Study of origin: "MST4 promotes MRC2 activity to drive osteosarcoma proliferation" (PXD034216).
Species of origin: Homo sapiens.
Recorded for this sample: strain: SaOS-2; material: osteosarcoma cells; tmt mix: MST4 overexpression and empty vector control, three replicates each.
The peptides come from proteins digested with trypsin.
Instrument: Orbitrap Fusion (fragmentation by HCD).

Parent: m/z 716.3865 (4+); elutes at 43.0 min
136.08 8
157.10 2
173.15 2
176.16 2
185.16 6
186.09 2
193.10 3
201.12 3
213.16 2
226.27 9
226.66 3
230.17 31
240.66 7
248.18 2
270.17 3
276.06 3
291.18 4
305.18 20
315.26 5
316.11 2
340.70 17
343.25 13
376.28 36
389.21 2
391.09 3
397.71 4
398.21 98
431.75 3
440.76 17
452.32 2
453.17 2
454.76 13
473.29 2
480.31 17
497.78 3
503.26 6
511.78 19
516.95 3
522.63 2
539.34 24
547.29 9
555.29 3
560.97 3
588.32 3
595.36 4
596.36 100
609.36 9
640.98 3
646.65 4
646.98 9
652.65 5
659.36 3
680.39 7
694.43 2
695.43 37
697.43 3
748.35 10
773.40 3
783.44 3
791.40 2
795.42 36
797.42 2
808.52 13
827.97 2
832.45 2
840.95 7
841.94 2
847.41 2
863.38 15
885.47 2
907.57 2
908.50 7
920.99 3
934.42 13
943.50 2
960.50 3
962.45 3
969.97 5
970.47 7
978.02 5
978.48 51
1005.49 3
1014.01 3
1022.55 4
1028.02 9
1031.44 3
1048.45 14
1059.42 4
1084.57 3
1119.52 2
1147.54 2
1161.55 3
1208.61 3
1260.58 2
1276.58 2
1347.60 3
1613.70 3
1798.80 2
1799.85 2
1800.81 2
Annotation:
136.08 → Y immonium
157.10 → internal VG
185.16 → internal VL-28
186.09 → internal NA
213.16 → internal VL
230.17 → whole tag
240.66 → b2^2+
270.17 → y2^2+
276.06 → internal DC[Carbamidomethyl]
305.18 → b3^2+
315.26 → a1
316.11 → internal EAD
340.70 → b4^2+
343.25 → b1
376.28 → y1
389.21 → b5-18^2+
391.09 → internal DC[Carbamidomethyl]D
398.21 → b5^2+
452.32 → a2
453.17 → internal HEAD
454.76 → b6^2+
473.29 → internal DK[TMT6plex]
480.31 → b2
503.26 → b7-17^2+
511.78 → b7^2+
522.63 → b10^3+
539.34 → y2
547.29 → b8^2+
560.97 → b11^3+
588.32 → internal DK[TMT6plex]D
596.36 → y3
609.36 → b3
652.65 → b13^3+
659.36 → internal ADK[TMT6plex]D
680.39 → b4
695.43 → y4
748.35 → internal DK[TMT6plex]DC[Carbamidomethyl]
783.44 → b10^2+
795.42 → b5
808.52 → y5
827.97 → y10^2+
840.95 → b11^2+
885.47 → y11^2+
907.57 → y6
908.50 → b6
920.99 → y12^2+
969.97 → b13-17^2+
970.47 → b13-17^2+ isotope
978.02 → y13^2+
978.48 → b13^2+
1022.55 → b7
1028.02 → b14^2+
1084.57 → b15^2+
1208.61 → b9
Top hit: [TMT6plex]-IHEADINADK[TMT6plex]DC[Carbamidomethyl]DVLVGYK[TMT6plex] (confidence 0.99)
Mods: a TMT 6/10/11-plex tag on the N-terminus, a TMT 6/10/11-plex tag on K10, carbamidomethylation on C12 and a TMT 6/10/11-plex tag on K19 | Molecular formula: C117[13C]12H207N28[15N]3O39S | Calculated mass: 2861.5202 Da | Bond coverage: 17 of 18 | Source protein: Serine incorporator 3 (SERINC3, Q13530) | Location: 78-96 | Organism: Homo sapiens | Residues whose order the peaks leave open: C12-D13